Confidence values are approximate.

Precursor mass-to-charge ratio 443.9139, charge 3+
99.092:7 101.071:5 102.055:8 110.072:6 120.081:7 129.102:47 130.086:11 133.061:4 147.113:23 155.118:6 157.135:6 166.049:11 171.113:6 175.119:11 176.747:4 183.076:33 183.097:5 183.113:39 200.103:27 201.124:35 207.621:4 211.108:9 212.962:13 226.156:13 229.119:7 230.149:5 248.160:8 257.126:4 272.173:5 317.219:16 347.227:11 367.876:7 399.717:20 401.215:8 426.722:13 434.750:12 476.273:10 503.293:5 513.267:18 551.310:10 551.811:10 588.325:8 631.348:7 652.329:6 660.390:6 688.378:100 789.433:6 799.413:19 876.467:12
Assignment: EVPKSEALEVTK [99%]
Precursor error: +0.8 ppm; Share of listed intensity explained: 37%
Assigned peaks: [(102.055, "a1"), (129.102, "y1-H2O"), (130.086, "y1-NH3"), (147.113, "y1"), (201.124, "a2"), (211.108, "b2-H2O"), (229.119, "b2"), (230.149, "y2-H2O"), (248.160, "y2"), (347.227, "y3"), (367.876, "y10+++"), (476.273, "y4"), (513.267, "internal PKSEA"), (551.310, "y10++"), (551.811, "y10++ isotope"), (652.329, "b6-H2O"), (660.390, "y6"), (789.433, "y7"), (876.467, "y8")]

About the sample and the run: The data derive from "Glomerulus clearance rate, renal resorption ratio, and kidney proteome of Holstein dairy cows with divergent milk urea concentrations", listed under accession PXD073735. The sample analysed here came from Bos taurus. The sample: strain: German Holstein; material: kidney cortex and medulla; medium: total mixed ration, 15% crude protein. Digestion enzyme: trypsin. Run on Q Exactive HF.